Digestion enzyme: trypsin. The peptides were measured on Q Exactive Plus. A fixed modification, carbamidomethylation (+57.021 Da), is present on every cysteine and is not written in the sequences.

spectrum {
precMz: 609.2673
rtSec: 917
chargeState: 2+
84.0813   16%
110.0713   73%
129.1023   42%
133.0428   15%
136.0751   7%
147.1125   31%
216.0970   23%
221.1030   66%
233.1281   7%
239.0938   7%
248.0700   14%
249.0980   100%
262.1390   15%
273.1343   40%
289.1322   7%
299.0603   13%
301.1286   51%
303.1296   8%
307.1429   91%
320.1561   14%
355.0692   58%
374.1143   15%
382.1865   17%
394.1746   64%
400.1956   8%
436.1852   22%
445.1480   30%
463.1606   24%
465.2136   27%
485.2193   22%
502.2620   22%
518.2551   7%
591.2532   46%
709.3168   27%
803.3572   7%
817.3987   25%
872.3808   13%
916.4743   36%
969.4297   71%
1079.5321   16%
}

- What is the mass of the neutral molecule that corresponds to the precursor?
  Subtract 1.00728 from the m/z and multiply the result by 2: 1216.520 Da.

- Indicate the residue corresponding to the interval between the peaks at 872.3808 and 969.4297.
  Subtraction gives 97.0489, which matches the residue mass of proline (P) (97.0528).

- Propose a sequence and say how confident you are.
  * [Gln->pyro-Glu]-QHPYSSVCEK [90%]
* [Gln->pyro-Glu]-QHPYSSVECK [5%]
These differ by one swap of neighbours.

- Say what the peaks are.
  - 147.1125: y1
- 436.1852: y3
- 709.3168: y6
- 872.3808: y7
- 969.4297: y8
- 485.2193: y8++
- 249.0980: b2
- 129.1023: y1-H2O
- 303.1296: y5-NH3++
- 221.1030: a2
- 84.0813: immonium K-NH3
- 110.0713: immonium H
- 133.0428: immonium C(cam)
- 136.0751: immonium Y

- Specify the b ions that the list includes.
  b2.

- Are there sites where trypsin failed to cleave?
  Zero missed sites.

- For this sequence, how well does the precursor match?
  A theoretical m/z of 609.2664 puts the error at +1.5 ppm.